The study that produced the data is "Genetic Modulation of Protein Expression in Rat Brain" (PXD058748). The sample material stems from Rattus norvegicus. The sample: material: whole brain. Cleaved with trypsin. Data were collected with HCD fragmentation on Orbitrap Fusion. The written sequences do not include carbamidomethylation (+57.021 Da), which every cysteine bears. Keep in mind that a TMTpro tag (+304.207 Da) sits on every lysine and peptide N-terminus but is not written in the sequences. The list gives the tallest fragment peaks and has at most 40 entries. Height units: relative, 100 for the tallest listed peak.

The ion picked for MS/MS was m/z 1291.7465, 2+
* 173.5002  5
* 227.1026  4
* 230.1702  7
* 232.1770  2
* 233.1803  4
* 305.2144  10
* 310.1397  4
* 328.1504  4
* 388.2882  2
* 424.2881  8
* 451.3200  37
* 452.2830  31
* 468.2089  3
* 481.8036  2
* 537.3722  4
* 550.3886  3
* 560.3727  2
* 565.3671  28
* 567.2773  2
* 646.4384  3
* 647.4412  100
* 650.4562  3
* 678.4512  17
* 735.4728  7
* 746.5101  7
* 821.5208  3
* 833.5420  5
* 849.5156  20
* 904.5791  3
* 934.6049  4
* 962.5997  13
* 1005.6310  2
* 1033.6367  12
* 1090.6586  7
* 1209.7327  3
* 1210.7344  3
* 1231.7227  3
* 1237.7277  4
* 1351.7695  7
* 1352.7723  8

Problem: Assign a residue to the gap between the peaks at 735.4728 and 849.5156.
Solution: A difference of 114.0428 is observed; it matches asparagine (N), residue mass 114.0429.

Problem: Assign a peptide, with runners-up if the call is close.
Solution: FLLGNLAGFNPETASVPVK
Estimated confidence: almost certain, 99%

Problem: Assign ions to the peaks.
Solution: y3 at 647.4412, y1 at 451.3200, b1 at 452.2830, b2 at 565.3671, b5 at 849.5156, b3 at 678.4512, b6 at 962.5997, b7 at 1033.6367, tag ion at 305.2144, b10 M+1 at 1352.7723, a1 at 424.2881, b4 at 735.4728, y4 at 746.5101, b8 at 1090.6586, b10 at 1351.7695, y5 at 833.5420, a2 at 537.3722, internal-PET-H2O at 310.1397, a6 at 934.6049, b9 at 1237.7277, internal-PET at 328.1504, internal-PE at 227.1026, a5 at 821.5208, y9 at 1231.7227, a3 at 650.4562, y6 at 904.5791, y2 at 550.3886, a9 M+1 at 1210.7344, a9 at 1209.7327, y7 at 1005.6310

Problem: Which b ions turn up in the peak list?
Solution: b1, b2, b3, b4, b5, b6, b7, b8, b9 and b10.

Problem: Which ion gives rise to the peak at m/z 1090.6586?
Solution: m/z 1090.6586 is due to b8, that is, the first 8 residues (FLLGNLAG), charge 1+.